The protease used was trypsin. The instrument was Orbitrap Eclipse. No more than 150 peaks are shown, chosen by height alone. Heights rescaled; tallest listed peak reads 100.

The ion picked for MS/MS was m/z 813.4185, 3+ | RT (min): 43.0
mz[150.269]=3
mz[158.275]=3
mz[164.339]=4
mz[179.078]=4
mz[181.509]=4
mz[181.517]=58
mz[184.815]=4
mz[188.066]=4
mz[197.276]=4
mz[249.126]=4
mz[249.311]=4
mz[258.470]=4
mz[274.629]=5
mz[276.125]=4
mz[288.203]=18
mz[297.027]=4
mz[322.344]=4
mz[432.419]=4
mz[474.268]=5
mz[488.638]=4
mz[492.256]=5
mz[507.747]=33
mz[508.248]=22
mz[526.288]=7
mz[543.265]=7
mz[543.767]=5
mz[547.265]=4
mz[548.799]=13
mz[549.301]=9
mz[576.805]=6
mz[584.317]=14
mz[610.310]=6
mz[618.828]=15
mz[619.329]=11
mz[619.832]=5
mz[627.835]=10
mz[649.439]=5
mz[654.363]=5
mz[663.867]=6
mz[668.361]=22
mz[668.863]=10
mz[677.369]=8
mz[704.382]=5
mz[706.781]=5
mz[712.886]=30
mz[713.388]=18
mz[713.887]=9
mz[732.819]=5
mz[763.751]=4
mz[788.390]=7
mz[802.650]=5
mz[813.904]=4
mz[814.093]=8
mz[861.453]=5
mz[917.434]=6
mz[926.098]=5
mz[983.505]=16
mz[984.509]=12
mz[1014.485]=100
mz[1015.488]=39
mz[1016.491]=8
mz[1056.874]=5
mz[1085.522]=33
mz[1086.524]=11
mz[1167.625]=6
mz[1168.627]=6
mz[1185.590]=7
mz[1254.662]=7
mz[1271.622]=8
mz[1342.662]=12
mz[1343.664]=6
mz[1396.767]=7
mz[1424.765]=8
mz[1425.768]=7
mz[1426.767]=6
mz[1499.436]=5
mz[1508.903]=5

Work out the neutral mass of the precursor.
From (m/z − 1.00728) × 3 we get 2437.234 Da.

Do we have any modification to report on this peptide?
No, there is none to report.

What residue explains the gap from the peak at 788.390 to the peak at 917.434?
Gap: 129.044 | Match: glutamate (E) | Residue mass: 129.043

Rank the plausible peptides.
{"FRPTPVNGNIASVAPEAQDADLR": "99%"}

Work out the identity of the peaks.
288.203	y2+
474.268	y4+
492.256	b9++
507.747	y9++
508.248	y9++ isotope
543.265	y10++
543.767	y10++ isotope
548.799	b10++
549.301	b10++ isotope
584.317	b11++
618.828	b12-H2O++
619.329	b12-H2O++ isotope
619.832	b12-H2O++ 2nd isotope
627.835	b12++
668.361	b13-H2O++
668.863	b13-H2O++ isotope
677.369	b13++
712.886	b14++
713.388	b14++ isotope
713.887	b14++ 2nd isotope
788.390	y7+
861.453	b17++
917.434	y8+
983.505	b9+
984.509	b9+ isotope
1014.485	y9+
1015.488	y9+ isotope
1016.491	y9+ 2nd isotope
1085.522	y10+
1086.524	y10+ isotope
1167.625	b11+
1168.627	b11+ isotope
1254.662	b12+
1271.622	y12+
1342.662	y13+
1343.664	y13+ isotope
1396.767	a14+
1424.765	b14+
1425.768	b14+ isotope
1426.767	b14+ 2nd isotope

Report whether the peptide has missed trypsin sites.
There are none.

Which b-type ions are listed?
b9, b10, b11, b12, b13, b14 and b17.